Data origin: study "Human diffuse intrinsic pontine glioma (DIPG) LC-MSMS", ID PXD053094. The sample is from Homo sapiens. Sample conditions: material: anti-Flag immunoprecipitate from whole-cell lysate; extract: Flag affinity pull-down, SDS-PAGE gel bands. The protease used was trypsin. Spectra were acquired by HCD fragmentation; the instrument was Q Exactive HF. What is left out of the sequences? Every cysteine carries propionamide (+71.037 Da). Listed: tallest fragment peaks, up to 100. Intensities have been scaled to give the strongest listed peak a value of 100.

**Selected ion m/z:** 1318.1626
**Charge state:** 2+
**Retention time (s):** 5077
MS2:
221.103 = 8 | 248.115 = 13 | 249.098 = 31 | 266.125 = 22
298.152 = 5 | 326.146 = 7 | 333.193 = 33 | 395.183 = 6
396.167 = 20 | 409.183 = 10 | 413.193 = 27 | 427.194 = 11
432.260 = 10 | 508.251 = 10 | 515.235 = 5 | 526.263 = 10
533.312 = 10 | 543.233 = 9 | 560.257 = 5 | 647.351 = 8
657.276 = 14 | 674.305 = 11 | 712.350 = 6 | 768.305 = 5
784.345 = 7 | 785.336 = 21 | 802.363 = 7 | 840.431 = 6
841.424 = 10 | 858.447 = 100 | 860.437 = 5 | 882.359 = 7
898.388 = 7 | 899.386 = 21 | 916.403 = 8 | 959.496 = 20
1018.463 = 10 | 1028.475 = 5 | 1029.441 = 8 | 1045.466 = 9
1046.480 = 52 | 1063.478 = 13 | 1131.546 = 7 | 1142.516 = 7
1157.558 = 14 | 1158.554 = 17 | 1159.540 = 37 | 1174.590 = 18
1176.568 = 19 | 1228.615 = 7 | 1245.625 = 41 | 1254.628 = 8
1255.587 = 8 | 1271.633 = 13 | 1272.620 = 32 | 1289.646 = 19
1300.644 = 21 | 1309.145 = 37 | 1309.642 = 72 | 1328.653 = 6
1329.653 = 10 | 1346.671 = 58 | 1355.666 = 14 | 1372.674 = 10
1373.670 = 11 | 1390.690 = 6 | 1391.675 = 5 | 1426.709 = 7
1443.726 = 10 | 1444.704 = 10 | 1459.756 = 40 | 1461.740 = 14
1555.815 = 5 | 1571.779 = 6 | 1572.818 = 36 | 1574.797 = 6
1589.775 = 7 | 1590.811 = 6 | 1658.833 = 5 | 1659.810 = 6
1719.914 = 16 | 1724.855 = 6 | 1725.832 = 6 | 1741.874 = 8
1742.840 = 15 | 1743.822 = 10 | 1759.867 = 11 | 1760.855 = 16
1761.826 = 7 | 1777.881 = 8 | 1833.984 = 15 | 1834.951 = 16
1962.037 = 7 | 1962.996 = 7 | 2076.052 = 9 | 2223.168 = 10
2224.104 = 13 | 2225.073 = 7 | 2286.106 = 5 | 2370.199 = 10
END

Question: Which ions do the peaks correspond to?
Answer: 333.19 = y2 +WK, 432.26 = y3 +V, 533.31 = y4 +T, 647.35 = y5 +N, 858.45 = y7 +PN, 959.50 = y8 +T, 1174.59 = y10 +QS, 1245.63 = y11 +A, 1346.67 = y12 +T, 1459.76 = y13 +L, 1572.82 = y14 +L, 1719.91 = y15 +F, 1962.04 = y17 +QN, 2076.05 = y18 +N, 2370.20 = y20 +FF, 266.13 = b2 +QH, 413.19 = b3 +F, 560.26 = b4 +F, 674.31 = b5 +N, 802.36 = b6 +Q, 916.40 = b7 +N, 1063.48 = b8 +F, 1176.57 = b9 +L, 1289.65 = b10 +L, 1390.69 = b11 +T, 1461.74 = b12 +A, 1589.78 = b13 +Q, 1777.88 = b15 +ST, 840.43 = y7-H2O, 841.42 = y7-NH3, 1157.56 = y10-NH3, 1228.62 = y11-NH3, 1328.65 = y12-H2O, 1329.65 = y12-NH3, 1555.82 = y14-NH3, 248.12 = b2-H2O, 249.10 = b2-NH3, 395.18 = b3-H2O, 396.17 = b3-NH3, 543.23 = b4-NH3, 657.28 = b5-NH3, 784.35 = b6-H2O, 785.34 = b6-NH3, 898.39 = b7-H2O, 899.39 = b7-NH3, 1045.47 = b8-H2O, 1158.55 = b9-H2O, 1159.54 = b9-NH3, 1271.63 = b10-H2O, 1272.62 = b10-NH3, 1372.67 = b11-H2O, 1373.67 = b11-NH3, 1443.73 = b12-H2O, 1444.70 = b12-NH3, 1571.78 = b13-H2O, 1658.83 = b14-H2O, 1659.81 = b14-NH3, 1759.87 = b15-H2O, 1760.86 = b15-NH3, 2286.11 = b20-NH3, 1309.15 = p-H2O 2+, 1309.64 = p-NH3 2+, 326.15 = internal PNN, 427.19 = internal TPNN, 526.26 = internal PNNTV

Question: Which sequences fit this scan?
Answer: QHFFNQNFLLTAQSTPNNTVWK
Estimated confidence: 99%
Other candidates: none close